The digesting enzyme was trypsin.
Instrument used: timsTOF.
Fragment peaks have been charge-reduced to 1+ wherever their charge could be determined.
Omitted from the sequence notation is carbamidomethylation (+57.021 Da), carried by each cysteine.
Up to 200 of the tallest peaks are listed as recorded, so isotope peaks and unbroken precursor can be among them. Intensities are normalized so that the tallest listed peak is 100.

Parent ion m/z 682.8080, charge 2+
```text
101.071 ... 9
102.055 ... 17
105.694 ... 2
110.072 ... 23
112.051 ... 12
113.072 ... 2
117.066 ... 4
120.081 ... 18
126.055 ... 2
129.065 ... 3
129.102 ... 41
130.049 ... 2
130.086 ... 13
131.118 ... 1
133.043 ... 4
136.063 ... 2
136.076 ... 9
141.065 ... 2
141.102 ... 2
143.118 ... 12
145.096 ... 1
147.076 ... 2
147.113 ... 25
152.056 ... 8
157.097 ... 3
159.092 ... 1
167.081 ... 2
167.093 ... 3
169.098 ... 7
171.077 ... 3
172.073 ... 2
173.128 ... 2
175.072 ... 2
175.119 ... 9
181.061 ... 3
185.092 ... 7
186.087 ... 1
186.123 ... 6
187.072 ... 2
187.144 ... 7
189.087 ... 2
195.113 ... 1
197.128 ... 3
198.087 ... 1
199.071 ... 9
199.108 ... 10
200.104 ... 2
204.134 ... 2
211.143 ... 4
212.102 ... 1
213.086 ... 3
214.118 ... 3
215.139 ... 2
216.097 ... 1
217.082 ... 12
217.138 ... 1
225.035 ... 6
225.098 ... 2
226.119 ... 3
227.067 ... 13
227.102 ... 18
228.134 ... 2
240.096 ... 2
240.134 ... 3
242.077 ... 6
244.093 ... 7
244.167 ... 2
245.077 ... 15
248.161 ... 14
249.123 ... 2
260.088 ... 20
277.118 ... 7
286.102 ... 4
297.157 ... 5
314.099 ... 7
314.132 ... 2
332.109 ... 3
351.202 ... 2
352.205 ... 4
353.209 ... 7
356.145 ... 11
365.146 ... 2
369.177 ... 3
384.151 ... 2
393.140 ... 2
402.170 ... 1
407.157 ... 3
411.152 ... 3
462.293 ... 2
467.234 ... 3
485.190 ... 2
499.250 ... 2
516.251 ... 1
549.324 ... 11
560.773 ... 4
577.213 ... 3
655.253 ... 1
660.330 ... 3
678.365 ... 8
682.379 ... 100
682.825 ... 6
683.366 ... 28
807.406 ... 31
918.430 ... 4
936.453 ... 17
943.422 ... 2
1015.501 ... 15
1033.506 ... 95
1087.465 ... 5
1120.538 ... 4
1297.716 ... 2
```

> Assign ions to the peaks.
y1 (147.113), y2 (248.161), y4 (462.293), y5 (549.324), y6 (678.365), y7 (807.406), y8 (936.453), y9 (1033.506), y10 (1120.538), y10²⁺ (560.773), b2 (245.077), b3 (332.109), y1-H2O (129.102), y1-NH3 (130.086), y9-H2O (1015.501), b2-H2O (227.067), b3-H2O (314.099), b4-H2O (411.152), a1 (102.055), a2 (217.082), internal SP-CO (157.097), internal SP-H2O (167.081), internal ST-H2O (171.077), internal SP (185.092), internal TL-CO (187.144), internal ST (189.087), internal TL-H2O (197.128), internal PE-CO (199.108), internal TL (215.139), internal PE (227.102), internal SPE (314.132), internal PEE (356.145), internal PEEE (485.190)

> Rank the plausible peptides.
1. EDSPEEESTLTK (0.99)

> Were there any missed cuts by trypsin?
Missed sites: 0.